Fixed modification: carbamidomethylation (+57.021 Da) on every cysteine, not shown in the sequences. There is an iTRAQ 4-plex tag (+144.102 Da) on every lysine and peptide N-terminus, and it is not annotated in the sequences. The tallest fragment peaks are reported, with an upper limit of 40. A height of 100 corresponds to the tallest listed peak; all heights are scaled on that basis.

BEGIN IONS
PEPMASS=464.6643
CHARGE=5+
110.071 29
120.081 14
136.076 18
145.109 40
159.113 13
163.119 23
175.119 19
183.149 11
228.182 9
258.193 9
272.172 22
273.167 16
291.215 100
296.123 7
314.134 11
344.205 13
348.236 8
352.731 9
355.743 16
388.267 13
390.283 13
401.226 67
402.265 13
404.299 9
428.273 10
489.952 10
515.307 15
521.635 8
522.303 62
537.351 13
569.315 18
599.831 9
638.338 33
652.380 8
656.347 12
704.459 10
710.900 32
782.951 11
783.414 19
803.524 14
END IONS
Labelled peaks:
mz,ion
291.215,y1
355.743,y3^2+
599.831,y7^2+
489.952,y9^3+
782.951,y10^2+
522.303,y10^3+
273.167,b1
344.205,b2
401.226,b3
569.315,b5
656.347,b6
638.338,b6-18
120.081,immonium F
145.109,tag ion
First choice: QAGPASVPLRTEEEFKK
Confidence in the match: confident
Next best: none
Calculated mass: 2318.2960 Da
Precursor mass error: -4.7 ppm
Explained intensity: 54%
Species: Mus musculus
Precursor neutral mass: 2318.285 Da

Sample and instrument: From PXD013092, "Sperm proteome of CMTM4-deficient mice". Sample source (organism): Mus musculus. Recorded for this sample: material: sperm; itraq mix: Cmtm4 knockout and wild type. enzyme=trypsin. Instrument for these spectra: Q Exactive.